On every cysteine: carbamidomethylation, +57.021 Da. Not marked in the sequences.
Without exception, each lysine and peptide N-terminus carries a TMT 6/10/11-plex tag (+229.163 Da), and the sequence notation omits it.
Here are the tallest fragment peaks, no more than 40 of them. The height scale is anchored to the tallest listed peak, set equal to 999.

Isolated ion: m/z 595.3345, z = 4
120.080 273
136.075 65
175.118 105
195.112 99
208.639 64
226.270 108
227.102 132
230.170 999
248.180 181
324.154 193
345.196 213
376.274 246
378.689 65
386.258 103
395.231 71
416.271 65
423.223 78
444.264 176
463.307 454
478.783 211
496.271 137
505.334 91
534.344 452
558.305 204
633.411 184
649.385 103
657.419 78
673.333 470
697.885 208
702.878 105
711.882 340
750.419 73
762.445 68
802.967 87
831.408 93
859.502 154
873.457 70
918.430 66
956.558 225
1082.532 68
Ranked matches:
1. DVNDTGSFKPPEVASK | 99%
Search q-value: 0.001
Source protein: Tight junction protein 1 (TJP1, Q07157)
Precursor neutral mass: 2377.309 Da
Explained peaks:
120.080 273 imm F
136.075 65 unassigned
175.118 105 unassigned
195.112 99 int(PP)
208.639 64 unassigned
226.270 108 unassigned
227.102 132 int(PE)
230.170 999 whole tag
248.180 181 unassigned
324.154 193 int(PPE)
345.196 213 b1
376.274 246 y1
378.689 65 unassigned
386.258 103 unassigned
395.231 71 unassigned
416.271 65 a2
423.223 78 int(PPEV)
444.264 176 b2
463.307 454 y2
478.783 211 y7 2+
496.271 137 unassigned
505.334 91 int(FK)
534.344 452 y3
558.305 204 b3
633.411 184 y4
649.385 103 int(GSFK)
657.419 78 unassigned
673.333 470 b4
697.885 208 unassigned
702.878 105 b9-H2O 2+
711.882 340 b9 2+
750.419 73 unassigned
762.445 68 unassigned
802.967 87 y11 2+
831.408 93 b6
859.502 154 y6
873.457 70 b12 2+
918.430 66 b7
956.558 225 y7
1082.532 68 unassigned

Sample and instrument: The sample analysed here came from Homo sapiens. Sample details: strain: SaOS-2; material: osteosarcoma cells; tmt mix: MST4 overexpression and empty vector control, three replicates each. Proteins were cut into peptides with trypsin. The instrument in this experiment was Orbitrap Fusion; ions were fragmented by HCD.